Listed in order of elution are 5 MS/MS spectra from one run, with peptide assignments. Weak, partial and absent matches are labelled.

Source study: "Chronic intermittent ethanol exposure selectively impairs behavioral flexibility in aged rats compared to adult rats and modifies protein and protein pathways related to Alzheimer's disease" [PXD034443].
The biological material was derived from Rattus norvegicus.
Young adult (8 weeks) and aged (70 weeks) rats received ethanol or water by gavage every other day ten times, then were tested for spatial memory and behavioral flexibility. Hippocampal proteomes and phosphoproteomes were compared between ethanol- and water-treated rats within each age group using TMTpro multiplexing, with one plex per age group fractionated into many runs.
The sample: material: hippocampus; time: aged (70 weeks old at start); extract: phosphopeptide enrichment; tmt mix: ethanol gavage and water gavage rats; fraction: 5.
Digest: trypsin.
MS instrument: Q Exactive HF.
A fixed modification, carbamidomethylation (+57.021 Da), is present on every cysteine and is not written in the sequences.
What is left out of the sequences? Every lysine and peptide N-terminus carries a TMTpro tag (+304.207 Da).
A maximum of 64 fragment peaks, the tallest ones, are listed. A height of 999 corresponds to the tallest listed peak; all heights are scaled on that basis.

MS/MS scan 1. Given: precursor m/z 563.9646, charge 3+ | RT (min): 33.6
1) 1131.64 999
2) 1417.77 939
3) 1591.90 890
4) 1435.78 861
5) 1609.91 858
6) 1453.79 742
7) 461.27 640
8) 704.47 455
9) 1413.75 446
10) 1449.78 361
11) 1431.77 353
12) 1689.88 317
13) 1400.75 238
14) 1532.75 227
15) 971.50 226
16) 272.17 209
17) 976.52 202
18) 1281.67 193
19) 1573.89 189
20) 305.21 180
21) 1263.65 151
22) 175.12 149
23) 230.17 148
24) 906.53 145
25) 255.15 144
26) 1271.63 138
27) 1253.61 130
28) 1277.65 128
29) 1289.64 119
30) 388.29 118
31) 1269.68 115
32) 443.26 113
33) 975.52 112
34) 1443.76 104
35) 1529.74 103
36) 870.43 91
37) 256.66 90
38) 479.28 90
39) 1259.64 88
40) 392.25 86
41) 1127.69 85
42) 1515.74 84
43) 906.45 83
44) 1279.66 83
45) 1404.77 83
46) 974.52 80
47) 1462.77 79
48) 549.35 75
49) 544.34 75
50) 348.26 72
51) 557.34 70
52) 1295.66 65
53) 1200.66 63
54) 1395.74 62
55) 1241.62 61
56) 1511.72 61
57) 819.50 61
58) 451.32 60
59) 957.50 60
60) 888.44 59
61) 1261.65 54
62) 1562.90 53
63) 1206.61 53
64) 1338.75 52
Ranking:
#1 SS[Phospho]PQSDKPR (0.98)
Elemental formula: C56[13C]14H119N16[15N]4O25P | Backbone bonds with an ion: 7 of 8 | Neutral mass: 1688.872 Da
Ion assignments:
1) 1131.64 999 <y7>
2) 1417.77 939 <unassigned>
3) 1591.90 890 <unassigned>
4) 1435.78 861 <unassigned>
5) 1609.91 858 <unassigned>
6) 1453.79 742 <unassigned>
7) 461.27 640 <b2-H3PO4>
8) 704.47 455 <y3>
9) 1413.75 446 <unassigned>
10) 1449.78 361 <unassigned>
11) 1431.77 353 <unassigned>
12) 1689.88 317 <precursor>
13) 1400.75 238 <unassigned>
14) 1532.75 227 <unassigned>
15) 971.50 226 <unassigned>
16) 272.17 209 <y2>
17) 976.52 202 <unassigned>
18) 1281.67 193 <unassigned>
19) 1573.89 189 <unassigned>
20) 305.21 180 <cleaved tag>
21) 1263.65 151 <unassigned>
22) 175.12 149 <y1>
23) 230.17 148 <unassigned>
24) 906.53 145 <y5>
25) 255.15 144 <y2-NH3>
26) 1271.63 138 <unassigned>
27) 1253.61 130 <unassigned>
28) 1277.65 128 <unassigned>
29) 1289.64 119 <unassigned>
30) 388.29 118 <unassigned>
31) 1269.68 115 <unassigned>
32) 443.26 113 <unassigned>
33) 975.52 112 <unassigned>
34) 1443.76 104 <unassigned>
35) 1529.74 103 <unassigned>
36) 870.43 91 <unassigned>
37) 256.66 90 <unassigned>
38) 479.28 90 <unassigned>
39) 1259.64 88 <unassigned>
40) 392.25 86 <b1>
41) 1127.69 85 <unassigned>
42) 1515.74 84 <unassigned>
43) 906.45 83 <unassigned>
44) 1279.66 83 <unassigned>
45) 1404.77 83 <unassigned>
46) 974.52 80 <unassigned>
47) 1462.77 79 <unassigned>
48) 549.35 75 <unassigned>
49) 544.34 75 <unassigned>
50) 348.26 72 <unassigned>
51) 557.34 70 <unassigned>
52) 1295.66 65 <unassigned>
53) 1200.66 63 <y8-H3PO4>
54) 1395.74 62 <unassigned>
55) 1241.62 61 <unassigned>
56) 1511.72 61 <unassigned>
57) 819.50 61 <y4>
58) 451.32 60 <unassigned>
59) 957.50 60 <unassigned>
60) 888.44 59 <b6-H3PO4>
61) 1261.65 54 <unassigned>
62) 1562.90 53 <unassigned>
63) 1206.61 53 <unassigned>
64) 1338.75 52 <unassigned>

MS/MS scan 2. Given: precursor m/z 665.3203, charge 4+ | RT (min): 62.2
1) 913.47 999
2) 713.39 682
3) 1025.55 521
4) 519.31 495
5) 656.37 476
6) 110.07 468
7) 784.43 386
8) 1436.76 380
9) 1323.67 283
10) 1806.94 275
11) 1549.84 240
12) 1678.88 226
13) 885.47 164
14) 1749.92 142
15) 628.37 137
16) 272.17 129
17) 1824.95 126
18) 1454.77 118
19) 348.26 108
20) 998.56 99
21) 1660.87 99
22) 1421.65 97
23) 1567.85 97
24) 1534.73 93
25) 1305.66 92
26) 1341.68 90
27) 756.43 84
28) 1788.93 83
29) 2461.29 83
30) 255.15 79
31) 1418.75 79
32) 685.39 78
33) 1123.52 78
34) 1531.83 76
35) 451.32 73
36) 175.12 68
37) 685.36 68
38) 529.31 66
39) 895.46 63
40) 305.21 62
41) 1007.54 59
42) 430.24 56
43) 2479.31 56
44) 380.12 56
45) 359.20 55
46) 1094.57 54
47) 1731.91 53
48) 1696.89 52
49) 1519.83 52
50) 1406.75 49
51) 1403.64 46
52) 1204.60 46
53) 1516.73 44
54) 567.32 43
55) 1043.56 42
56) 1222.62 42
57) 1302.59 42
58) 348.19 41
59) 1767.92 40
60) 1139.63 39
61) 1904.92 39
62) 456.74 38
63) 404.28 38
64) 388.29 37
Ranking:
#1 VDHGAEIITQS[Phospho]PSRSS[Phospho]VASPR (0.40)
#2 VDHGAEIITQS[Phospho]PSRS[Phospho]SVASPR (0.35)
#3 VDHGAEIITQS[Phospho]PS[Phospho]RSSVASPR (0.15)
#4 VDHGAEIIT[Phospho]QSPSRSS[Phospho]VASPR (0.05)
Positional isomers that this scan does not fully resolve.
Neutral mass: 2657.252 Da
Ion assignments (top candidate):
1) 913.47 999 <b6>
2) 713.39 682 <b4>
3) 1025.55 521 <y10-H3PO4>
4) 519.31 495 <b2>
5) 656.37 476 <b3>
6) 110.07 468 <immonium H>
7) 784.43 386 <b5>
8) 1436.76 380 <unassigned>
9) 1323.67 283 <unassigned>
10) 1806.94 275 <unassigned>
11) 1549.84 240 <unassigned>
12) 1678.88 226 <unassigned>
13) 885.47 164 <a6>
14) 1749.92 142 <unassigned>
15) 628.37 137 <a3>
16) 272.17 129 <y2>
17) 1824.95 126 <unassigned>
18) 1454.77 118 <unassigned>
19) 348.26 108 <unassigned>
20) 998.56 99 <unassigned>
21) 1660.87 99 <unassigned>
22) 1421.65 97 <y13-H3PO4>
23) 1567.85 97 <unassigned>
24) 1534.73 93 <y14-H3PO4>
25) 1305.66 92 <unassigned>
26) 1341.68 90 <unassigned>
27) 756.43 84 <a5>
28) 1788.93 83 <unassigned>
29) 2461.29 83 <unassigned>
30) 255.15 79 <y2-NH3>
31) 1418.75 79 <unassigned>
32) 685.39 78 <a4>
33) 1123.52 78 <y10>
34) 1531.83 76 <unassigned>
35) 451.32 73 <unassigned>
36) 175.12 68 <y1>
37) 685.36 68 <y7-H3PO4>
38) 529.31 66 <y5>
39) 895.46 63 <b6-H2O>
40) 305.21 62 <cleaved tag>
41) 1007.54 59 <unassigned>
42) 430.24 56 <y4>
43) 2479.31 56 <unassigned>
44) 380.12 56 <unassigned>
45) 359.20 55 <y3>
46) 1094.57 54 <unassigned>
47) 1731.91 53 <unassigned>
48) 1696.89 52 <unassigned>
49) 1519.83 52 <unassigned>
50) 1406.75 49 <unassigned>
51) 1403.64 46 <unassigned>
52) 1204.60 46 <unassigned>
53) 1516.73 44 <unassigned>
54) 567.32 43 <unassigned>
55) 1043.56 42 <unassigned>
56) 1222.62 42 <unassigned>
57) 1302.59 42 <unassigned>
58) 348.19 41 <b4-H2O++>
59) 1767.92 40 <unassigned>
60) 1139.63 39 <b8>
61) 1904.92 39 <y18-H3PO4>
62) 456.74 38 <unassigned>
63) 404.28 38 <b1>
64) 388.29 37 <unassigned>

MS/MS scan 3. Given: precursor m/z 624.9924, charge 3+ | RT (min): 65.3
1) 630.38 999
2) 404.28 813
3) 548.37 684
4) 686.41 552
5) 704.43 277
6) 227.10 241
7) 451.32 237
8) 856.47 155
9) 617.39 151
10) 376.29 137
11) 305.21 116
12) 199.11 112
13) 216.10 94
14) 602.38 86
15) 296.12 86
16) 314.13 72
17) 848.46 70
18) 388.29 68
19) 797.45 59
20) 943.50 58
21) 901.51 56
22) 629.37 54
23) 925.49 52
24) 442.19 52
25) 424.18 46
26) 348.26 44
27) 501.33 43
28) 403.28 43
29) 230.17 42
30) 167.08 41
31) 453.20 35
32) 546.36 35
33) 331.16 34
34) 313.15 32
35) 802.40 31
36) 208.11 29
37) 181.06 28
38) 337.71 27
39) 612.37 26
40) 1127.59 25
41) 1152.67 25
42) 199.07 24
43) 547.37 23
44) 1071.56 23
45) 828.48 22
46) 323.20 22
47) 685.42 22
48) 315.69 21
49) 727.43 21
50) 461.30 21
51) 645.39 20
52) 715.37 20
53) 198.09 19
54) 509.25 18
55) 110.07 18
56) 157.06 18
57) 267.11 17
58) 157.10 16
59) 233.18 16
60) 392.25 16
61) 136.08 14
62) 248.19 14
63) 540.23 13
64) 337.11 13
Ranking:
#1 VPEPESQSS[Phospho]PK (0.99)
Elemental formula: C66[13C]14H132N15[15N]4O29P | Backbone bonds with an ion: 10 of 10 | Neutral mass: 1871.955 Da
Ion assignments:
1) 630.38 999 <b3>
2) 404.28 813 <b1>
3) 548.37 684 <y2>
4) 686.41 552 <unassigned>
5) 704.43 277 <y4-H3PO4>
6) 227.10 241 <internal-PE>
7) 451.32 237 <y1>
8) 856.47 155 <b5>
9) 617.39 151 <y3-H3PO4>
10) 376.29 137 <a1>
11) 305.21 116 <cleaved tag>
12) 199.11 112 <internal-PE-CO>
13) 216.10 94 <internal-SQ>
14) 602.38 86 <a3>
15) 296.12 86 <internal-PES-H2O>
16) 314.13 72 <internal-PES>
17) 848.46 70 <unassigned>
18) 388.29 68 <unassigned>
19) 797.45 59 <unassigned>
20) 943.50 58 <b6>
21) 901.51 56 <unassigned>
22) 629.37 54 <unassigned>
23) 925.49 52 <b6-H2O>
24) 442.19 52 <internal-PESQ>
25) 424.18 46 <unassigned>
26) 348.26 44 <unassigned>
27) 501.33 43 <b2>
28) 403.28 43 <unassigned>
29) 230.17 42 <unassigned>
30) 167.08 41 <unassigned>
31) 453.20 35 <internal-PEPE>
32) 546.36 35 <unassigned>
33) 331.16 34 <unassigned>
34) 313.15 32 <unassigned>
35) 802.40 31 <y4>
36) 208.11 29 <unassigned>
37) 181.06 28 <unassigned>
38) 337.71 27 <unassigned>
39) 612.37 26 <b3-H2O>
40) 1127.59 25 <unassigned>
41) 1152.67 25 <unassigned>
42) 199.07 24 <unassigned>
43) 547.37 23 <unassigned>
44) 1071.56 23 <b7>
45) 828.48 22 <a5>
46) 323.20 22 <unassigned>
47) 685.42 22 <unassigned>
48) 315.69 21 <unassigned>
49) 727.43 21 <b4>
50) 461.30 21 <unassigned>
51) 645.39 20 <unassigned>
52) 715.37 20 <y3>
53) 198.09 19 <internal-SQ-H2O>
54) 509.25 18 <y6++>
55) 110.07 18 <unassigned>
56) 157.06 18 <unassigned>
57) 267.11 17 <unassigned>
58) 157.10 16 <unassigned>
59) 233.18 16 <unassigned>
60) 392.25 16 <unassigned>
61) 136.08 14 <unassigned>
62) 248.19 14 <unassigned>
63) 540.23 13 <internal-PEPES>
64) 337.11 13 <unassigned>

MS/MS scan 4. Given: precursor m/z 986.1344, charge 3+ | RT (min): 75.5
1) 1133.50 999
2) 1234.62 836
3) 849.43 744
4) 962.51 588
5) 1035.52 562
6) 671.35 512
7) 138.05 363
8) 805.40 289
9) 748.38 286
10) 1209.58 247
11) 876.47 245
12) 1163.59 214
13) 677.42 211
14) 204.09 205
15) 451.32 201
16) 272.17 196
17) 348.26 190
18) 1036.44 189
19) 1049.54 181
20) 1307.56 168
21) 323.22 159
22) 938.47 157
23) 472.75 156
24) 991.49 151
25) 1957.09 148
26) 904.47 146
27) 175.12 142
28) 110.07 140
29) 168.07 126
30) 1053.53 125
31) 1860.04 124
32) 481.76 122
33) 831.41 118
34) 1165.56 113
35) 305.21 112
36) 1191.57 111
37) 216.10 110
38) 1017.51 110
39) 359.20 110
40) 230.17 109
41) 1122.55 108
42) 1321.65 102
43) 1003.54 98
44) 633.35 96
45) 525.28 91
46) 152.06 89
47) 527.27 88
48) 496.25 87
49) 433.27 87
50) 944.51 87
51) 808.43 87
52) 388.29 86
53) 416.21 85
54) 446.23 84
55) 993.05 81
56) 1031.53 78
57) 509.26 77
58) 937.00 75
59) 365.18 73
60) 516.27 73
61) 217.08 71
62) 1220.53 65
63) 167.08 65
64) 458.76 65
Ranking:
#1 QAEDTISNASSQLSSPPTS[Phospho]PQSSPR (0.95)
Elemental formula: C112[13C]7H196N33[15N]2O50P | Backbone bonds with an ion: 18 of 24 | Neutral mass: 2955.381 Da
Ion assignments:
1) 1133.50 999 <y10>
2) 1234.62 836 <b9>
3) 849.43 744 <b5>
4) 962.51 588 <b6>
5) 1035.52 562 <y10-H3PO4>
6) 671.35 512 <y6>
7) 138.05 363 <unassigned>
8) 805.40 289 <unassigned>
9) 748.38 286 <b4>
10) 1209.58 247 <y12-H3PO4>
11) 876.47 245 <unassigned>
12) 1163.59 214 <b8>
13) 677.42 211 <unassigned>
14) 204.09 205 <unassigned>
15) 451.32 201 <unassigned>
16) 272.17 196 <y2>
17) 348.26 190 <unassigned>
18) 1036.44 189 <y9>
19) 1049.54 181 <b7>
20) 1307.56 168 <y12>
21) 323.22 159 <unassigned>
22) 938.47 157 <y9-H3PO4>
23) 472.75 156 <unassigned>
24) 991.49 151 <unassigned>
25) 1957.09 148 <unassigned>
26) 904.47 146 <unassigned>
27) 175.12 142 <y1>
28) 110.07 140 <unassigned>
29) 168.07 126 <unassigned>
30) 1053.53 125 <unassigned>
31) 1860.04 124 <unassigned>
32) 481.76 122 <unassigned>
33) 831.41 118 <b5-H2O>
34) 1165.56 113 <unassigned>
35) 305.21 112 <cleaved tag>
36) 1191.57 111 <unassigned>
37) 216.10 110 <internal-SQ>
38) 1017.51 110 <unassigned>
39) 359.20 110 <y3>
40) 230.17 109 <unassigned>
41) 1122.55 108 <y11-H3PO4>
42) 1321.65 102 <b10>
43) 1003.54 98 <unassigned>
44) 633.35 96 <b3>
45) 525.28 91 <unassigned>
46) 152.06 89 <unassigned>
47) 527.27 88 <unassigned>
48) 496.25 87 <unassigned>
49) 433.27 87 <b1>
50) 944.51 87 <b6-H2O>
51) 808.43 87 <unassigned>
52) 388.29 86 <unassigned>
53) 416.21 85 <internal-TISN>
54) 446.23 84 <y4>
55) 993.05 81 <unassigned>
56) 1031.53 78 <b7-H2O>
57) 509.26 77 <unassigned>
58) 937.00 75 <unassigned>
59) 365.18 73 <unassigned>
60) 516.27 73 <unassigned>
61) 217.08 71 <internal-DT>
62) 1220.53 65 <y11>
63) 167.08 65 <unassigned>
64) 458.76 65 <unassigned>

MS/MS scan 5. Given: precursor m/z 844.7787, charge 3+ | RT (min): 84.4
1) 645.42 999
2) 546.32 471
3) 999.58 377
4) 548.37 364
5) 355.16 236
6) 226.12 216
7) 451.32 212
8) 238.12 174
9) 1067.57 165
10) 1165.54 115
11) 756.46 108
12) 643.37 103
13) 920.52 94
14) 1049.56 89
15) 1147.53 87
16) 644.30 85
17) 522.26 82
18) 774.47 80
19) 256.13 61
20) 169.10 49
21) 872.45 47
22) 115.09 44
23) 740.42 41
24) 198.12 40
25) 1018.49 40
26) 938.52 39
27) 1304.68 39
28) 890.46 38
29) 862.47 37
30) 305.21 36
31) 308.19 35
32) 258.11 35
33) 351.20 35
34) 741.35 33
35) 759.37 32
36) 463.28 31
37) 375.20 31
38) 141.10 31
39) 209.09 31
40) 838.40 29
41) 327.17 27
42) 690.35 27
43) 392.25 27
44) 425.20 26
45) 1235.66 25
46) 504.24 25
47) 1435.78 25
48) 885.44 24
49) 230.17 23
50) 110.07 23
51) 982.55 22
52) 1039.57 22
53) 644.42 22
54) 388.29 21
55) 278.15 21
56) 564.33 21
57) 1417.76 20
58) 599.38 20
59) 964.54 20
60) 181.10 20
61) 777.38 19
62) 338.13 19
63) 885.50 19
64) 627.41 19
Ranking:
#1 SAT[Phospho]PPPTEPASLPQEPPK (0.99)
Elemental formula: C98[13C]14H181N22[15N]4O37P | Backbone bonds with an ion: 11 of 17 | Neutral mass: 2531.314 Da
Ion assignments:
1) 645.42 999 <y3>
2) 546.32 471 <b3-H3PO4>
3) 999.58 377 <y6>
4) 548.37 364 <y2>
5) 355.16 236 <internal-PQE>
6) 226.12 216 <internal-PQ>
7) 451.32 212 <y1>
8) 238.12 174 <internal-PAS-H2O>
9) 1067.57 165 <b8-H3PO4>
10) 1165.54 115 <b8>
11) 756.46 108 <y4-H2O>
12) 643.37 103 <b4-H3PO4>
13) 920.52 94 <unassigned>
14) 1049.56 89 <unassigned>
15) 1147.53 87 <b8-H2O>
16) 644.30 85 <b3>
17) 522.26 82 <internal-PPPTE>
18) 774.47 80 <y4>
19) 256.13 61 <internal-PAS>
20) 169.10 49 <internal-PA>
21) 872.45 47 <unassigned>
22) 115.09 44 <unassigned>
23) 740.42 41 <b5-H3PO4>
24) 198.12 40 <internal-PQ-CO>
25) 1018.49 40 <b7-H2O>
26) 938.52 39 <b7-H3PO4>
27) 1304.68 39 <unassigned>
28) 890.46 38 <unassigned>
29) 862.47 37 <unassigned>
30) 305.21 36 <cleaved tag>
31) 308.19 35 <unassigned>
32) 258.11 35 <internal-QE>
33) 351.20 35 <unassigned>
34) 741.35 33 <b4>
35) 759.37 32 <unassigned>
36) 463.28 31 <b2>
37) 375.20 31 <unassigned>
38) 141.10 31 <internal-PA-CO>
39) 209.09 31 <unassigned>
40) 838.40 29 <b5>
41) 327.17 27 <unassigned>
42) 690.35 27 <unassigned>
43) 392.25 27 <b1>
44) 425.20 26 <internal-PPTE>
45) 1235.66 25 <b10-H3PO4>
46) 504.24 25 <unassigned>
47) 1435.78 25 <b12-H3PO4>
48) 885.44 24 <unassigned>
49) 230.17 23 <unassigned>
50) 110.07 23 <unassigned>
51) 982.55 22 <y6-NH3>
52) 1039.57 22 <unassigned>
53) 644.42 22 <unassigned>
54) 388.29 21 <unassigned>
55) 278.15 21 <unassigned>
56) 564.33 21 <unassigned>
57) 1417.76 20 <unassigned>
58) 599.38 20 <unassigned>
59) 964.54 20 <unassigned>
60) 181.10 20 <unassigned>
61) 777.38 19 <unassigned>
62) 338.13 19 <unassigned>
63) 885.50 19 <y5-NH3>
64) 627.41 19 <y3-H2O>